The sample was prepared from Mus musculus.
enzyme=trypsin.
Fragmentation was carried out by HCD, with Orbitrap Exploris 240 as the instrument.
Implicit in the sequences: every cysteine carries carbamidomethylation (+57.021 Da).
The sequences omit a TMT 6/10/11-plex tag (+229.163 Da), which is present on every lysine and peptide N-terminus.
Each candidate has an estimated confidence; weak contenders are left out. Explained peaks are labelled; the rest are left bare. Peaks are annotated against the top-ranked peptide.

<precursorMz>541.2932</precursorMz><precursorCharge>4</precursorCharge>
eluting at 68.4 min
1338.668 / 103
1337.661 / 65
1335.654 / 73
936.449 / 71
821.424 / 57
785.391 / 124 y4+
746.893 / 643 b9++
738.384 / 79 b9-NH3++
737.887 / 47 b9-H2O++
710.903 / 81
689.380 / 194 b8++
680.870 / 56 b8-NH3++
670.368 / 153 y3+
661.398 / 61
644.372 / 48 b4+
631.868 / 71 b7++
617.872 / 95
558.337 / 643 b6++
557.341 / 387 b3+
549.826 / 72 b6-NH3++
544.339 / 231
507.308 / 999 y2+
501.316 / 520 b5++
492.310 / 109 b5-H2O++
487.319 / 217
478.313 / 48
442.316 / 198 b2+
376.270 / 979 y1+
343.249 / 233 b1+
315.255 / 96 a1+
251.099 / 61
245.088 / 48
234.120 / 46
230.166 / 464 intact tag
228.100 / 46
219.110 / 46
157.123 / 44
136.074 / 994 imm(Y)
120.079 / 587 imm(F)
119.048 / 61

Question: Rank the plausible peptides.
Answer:
- LVDSKNFDDYMK, 99%

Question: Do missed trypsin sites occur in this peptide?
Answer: The number of missed sites is 1: after K5.

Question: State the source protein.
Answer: Fatty acid-binding protein, heart (Fabp3, P11404), residues 11 to 22.

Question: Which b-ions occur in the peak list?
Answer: b1, b2, b3, b4, b5, b6, b7, b8 and b9.